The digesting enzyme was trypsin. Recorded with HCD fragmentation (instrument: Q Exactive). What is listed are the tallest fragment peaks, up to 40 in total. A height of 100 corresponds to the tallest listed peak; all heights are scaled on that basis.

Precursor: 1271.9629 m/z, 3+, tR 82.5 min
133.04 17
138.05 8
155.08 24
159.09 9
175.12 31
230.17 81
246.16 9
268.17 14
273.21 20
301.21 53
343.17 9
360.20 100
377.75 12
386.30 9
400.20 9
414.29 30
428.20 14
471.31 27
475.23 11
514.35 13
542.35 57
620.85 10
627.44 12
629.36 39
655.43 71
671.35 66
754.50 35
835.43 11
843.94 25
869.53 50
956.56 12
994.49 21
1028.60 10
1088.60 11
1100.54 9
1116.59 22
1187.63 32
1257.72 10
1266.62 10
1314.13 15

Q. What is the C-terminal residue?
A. Arginine, i.e. R.

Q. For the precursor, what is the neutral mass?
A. 3812.867 Da = 3 × (m/z − 1.00728).

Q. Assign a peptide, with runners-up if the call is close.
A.
  [TMT6plex]-ALGALVDSC[Carbamidomethyl]APGLC[Carbamidomethyl]PDWDQWDQTK[TMT6plex]PVDNAR | 0.99

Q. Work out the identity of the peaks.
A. {"imm(C(cam))": 133.04, "int PG": 155.08, "imm(W)": 159.09, "y1": 175.12, "whole tag": 230.17, "y2": 246.16, "int PGL": 268.17, "a1": 273.21, "b1": 301.21, "y3-NH3": 343.17, "y3": 360.20, "a2": 386.30, "b2": 414.29, "int PGLC[Carbamidomethyl]": 428.20, "b3": 471.31, "y4": 475.23, "a4": 514.35, "b4": 542.35, "y9-NH3++": 620.85, "a5": 627.44, "y9++": 629.36, "b5": 655.43, "y6": 671.35, "b6": 754.50, "y12-NH3++": 835.43, "y12++": 843.94, "b7": 869.53, "b8": 956.56, "y14++": 994.49, "y7": 1028.60, "a9": 1088.60, "y16++": 1100.54, "b9": 1116.59, "b10": 1187.63, "y20++": 1314.13}

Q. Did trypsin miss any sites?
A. Count: 0.